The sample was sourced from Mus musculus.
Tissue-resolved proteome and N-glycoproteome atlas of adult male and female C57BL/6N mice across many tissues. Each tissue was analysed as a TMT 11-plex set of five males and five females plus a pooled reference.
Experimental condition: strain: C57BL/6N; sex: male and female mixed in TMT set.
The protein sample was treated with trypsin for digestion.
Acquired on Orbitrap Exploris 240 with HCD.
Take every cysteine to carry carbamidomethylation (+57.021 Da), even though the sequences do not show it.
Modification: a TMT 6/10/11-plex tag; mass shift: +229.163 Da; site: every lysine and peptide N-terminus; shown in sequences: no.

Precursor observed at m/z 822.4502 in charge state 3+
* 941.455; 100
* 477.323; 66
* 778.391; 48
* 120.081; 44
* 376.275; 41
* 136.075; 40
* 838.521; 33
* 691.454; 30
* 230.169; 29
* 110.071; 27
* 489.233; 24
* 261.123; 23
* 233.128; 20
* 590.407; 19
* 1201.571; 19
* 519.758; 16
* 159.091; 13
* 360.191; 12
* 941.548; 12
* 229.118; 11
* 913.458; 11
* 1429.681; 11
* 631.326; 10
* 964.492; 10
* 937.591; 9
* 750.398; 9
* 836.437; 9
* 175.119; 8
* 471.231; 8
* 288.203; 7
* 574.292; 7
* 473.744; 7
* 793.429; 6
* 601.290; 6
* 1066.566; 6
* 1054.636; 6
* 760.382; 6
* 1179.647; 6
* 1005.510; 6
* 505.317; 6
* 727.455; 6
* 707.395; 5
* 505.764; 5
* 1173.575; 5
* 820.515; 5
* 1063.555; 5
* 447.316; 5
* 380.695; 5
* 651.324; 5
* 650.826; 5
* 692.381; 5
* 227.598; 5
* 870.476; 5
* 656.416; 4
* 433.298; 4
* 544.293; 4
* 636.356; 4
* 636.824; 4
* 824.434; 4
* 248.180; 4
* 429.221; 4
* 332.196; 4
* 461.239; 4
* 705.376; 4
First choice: GQESFYPYVEVVFTITK (prob. 99%)
Theoretical neutral mass: 2464.3296 Da
Precursor error: -0.3 ppm
Matched intensity: 70%
Cleavages seen: 12 of 16
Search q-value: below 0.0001
Source protein: 5-hydroxyisourate hydrolase (Urah, Q9CRB3)
Position in protein: 80-96
Taxon: Mus musculus
Precursor neutral mass: 2464.329 Da
Ions assigned: {"120.081": "imm F", "136.075": "imm Y", "229.118": "internal VE", "230.169": "intact tag", "233.128": "internal YP-CO", "261.123": "internal YP", "360.191": "internal PYV", "376.275": "y1", "477.323": "y2", "489.233": "internal PYVE", "544.293": "b3", "590.407": "y3", "631.326": "b4", "691.454": "y4", "750.398": "a5", "760.382": "b5-H2O", "778.391": "b5", "820.515": "y5-H2O", "838.521": "y5", "913.458": "a6", "937.591": "y6", "941.455": "b6", "1173.575": "a8", "1201.571": "b8", "1429.681": "b10"}